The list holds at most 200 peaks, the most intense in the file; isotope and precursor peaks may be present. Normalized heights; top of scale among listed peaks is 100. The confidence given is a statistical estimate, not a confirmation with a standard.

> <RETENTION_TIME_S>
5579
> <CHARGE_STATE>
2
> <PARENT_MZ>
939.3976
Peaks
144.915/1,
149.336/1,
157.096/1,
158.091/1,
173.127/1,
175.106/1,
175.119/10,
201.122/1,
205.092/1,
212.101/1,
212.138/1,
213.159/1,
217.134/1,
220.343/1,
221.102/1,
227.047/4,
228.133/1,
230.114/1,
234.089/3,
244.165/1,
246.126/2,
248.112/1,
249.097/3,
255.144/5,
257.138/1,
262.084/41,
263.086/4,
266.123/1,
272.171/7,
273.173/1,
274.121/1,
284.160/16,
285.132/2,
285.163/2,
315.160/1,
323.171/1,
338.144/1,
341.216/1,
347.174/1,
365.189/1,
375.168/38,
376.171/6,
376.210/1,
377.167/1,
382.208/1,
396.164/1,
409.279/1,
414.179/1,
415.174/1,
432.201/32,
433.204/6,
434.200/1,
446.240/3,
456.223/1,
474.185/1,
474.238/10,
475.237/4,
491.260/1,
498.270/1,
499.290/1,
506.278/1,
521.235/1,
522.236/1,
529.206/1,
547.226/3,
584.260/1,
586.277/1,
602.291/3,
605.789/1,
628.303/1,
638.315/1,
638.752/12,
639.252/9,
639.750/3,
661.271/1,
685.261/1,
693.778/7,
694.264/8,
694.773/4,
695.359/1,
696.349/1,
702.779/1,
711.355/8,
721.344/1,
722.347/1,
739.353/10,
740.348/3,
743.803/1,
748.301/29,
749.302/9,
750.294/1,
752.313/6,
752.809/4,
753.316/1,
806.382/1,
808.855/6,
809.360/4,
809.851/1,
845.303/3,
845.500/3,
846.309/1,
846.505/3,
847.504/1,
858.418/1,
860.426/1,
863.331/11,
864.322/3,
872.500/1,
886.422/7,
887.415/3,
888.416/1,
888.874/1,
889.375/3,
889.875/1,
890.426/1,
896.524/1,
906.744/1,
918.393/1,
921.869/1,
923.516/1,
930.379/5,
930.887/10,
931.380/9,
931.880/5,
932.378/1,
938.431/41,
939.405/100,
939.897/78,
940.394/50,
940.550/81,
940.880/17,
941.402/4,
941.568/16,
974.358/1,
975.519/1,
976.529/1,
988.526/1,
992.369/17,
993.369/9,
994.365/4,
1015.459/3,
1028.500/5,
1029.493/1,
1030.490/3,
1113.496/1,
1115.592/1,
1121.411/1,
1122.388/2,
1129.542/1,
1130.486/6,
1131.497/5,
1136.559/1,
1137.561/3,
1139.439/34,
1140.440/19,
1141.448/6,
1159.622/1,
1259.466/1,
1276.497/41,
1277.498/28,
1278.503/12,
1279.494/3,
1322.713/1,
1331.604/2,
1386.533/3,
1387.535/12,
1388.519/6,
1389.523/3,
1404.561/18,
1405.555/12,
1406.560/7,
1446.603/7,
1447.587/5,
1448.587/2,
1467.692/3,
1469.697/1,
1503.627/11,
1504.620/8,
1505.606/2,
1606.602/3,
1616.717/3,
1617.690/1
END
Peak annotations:
175.119  y1 +R
272.171  y2 +P
432.201  y3 +C(cam)
547.226  y4 +D
661.271  y5 +N
748.301  y6 +S
863.331  y7 +D
992.369  y8 +E
1139.439  y9 +F
1276.497  y10 +H
638.752  y10++
1404.561  y11 +Q
702.779  y11++
1503.627  y12 +V
752.313  y12++
1616.717  y13 +I
808.855  y13++
888.874  y14++ +C(cam)
262.084  b2 +TC(cam)
375.168  b3 +I
474.238  b4 +V
602.291  b5 +Q
739.353  b6 +H
886.422  b7 +F
1015.459  b8 +E
1130.486  b9 +D
1446.603  b12 +SND
1606.602  b13 +C(cam)
158.091  y1-NH3
255.144  y2-NH3
415.174  y3-NH3
974.358  y8-H2O
1259.466  y10-NH3
1386.533  y11-H2O
1387.535  y11-NH3
693.778  y11-H2O++
694.264  y11-NH3++
743.803  y12-NH3++
456.223  b4-H2O
721.344  b6-H2O
234.089  a2
347.174  a3
446.240  a4
711.355  a6
930.379  precursor-H2O++
930.887  precursor-NH3++
213.159  IV internal
228.133  VQ internal
246.126  C(cam)I-CO internal
257.138  HF-CO internal
266.123  QH internal
274.121  C(cam)I internal
285.132  HF internal
341.216  IVQ internal
365.189  VQH internal
396.164  HFE-H2O internal
414.179  HFE internal
529.206  HFED internal
263.086  b2 isotope
273.173  y2 isotope
376.171  b3 isotope
433.204  y3 isotope
475.237  b4 isotope
639.252  y10++ isotope
639.750  y10++ 2nd isotope
722.347  b6-H2O isotope
749.302  y6 isotope
752.809  y12++ isotope
753.316  y12++ 2nd isotope
809.360  y13++ isotope
889.375  y14++ isotope
889.875  y14++ 2nd isotope
993.369  y8 isotope
994.365  y8 2nd isotope
1131.497  b9 isotope
1140.440  y9 isotope
1141.448  y9 2nd isotope
1277.498  y10 isotope
1278.503  y10 2nd isotope
1405.555  y11 isotope
1406.560  y11 2nd isotope
1504.620  y12 isotope
First choice: TC(cam)IVQHFEDSNDC(cam)PR - very strong
Calculated monoisotopic mass: 1876.7832 Da | Share of listed intensity explained: 53% | Organism: Homo sapiens | Neutral mass: 1876.781 Da | Order taken from the database: none

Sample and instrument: Source organism: Homo sapiens. Sample details: strain: K562; treatment: none (nuclear proteome); extract: nuclear extract, FASP digest; method: label-free, SAX fractionation; fraction: SAX pH 11. Protease for the digest: trypsin. How were the ions fragmented? By HCD.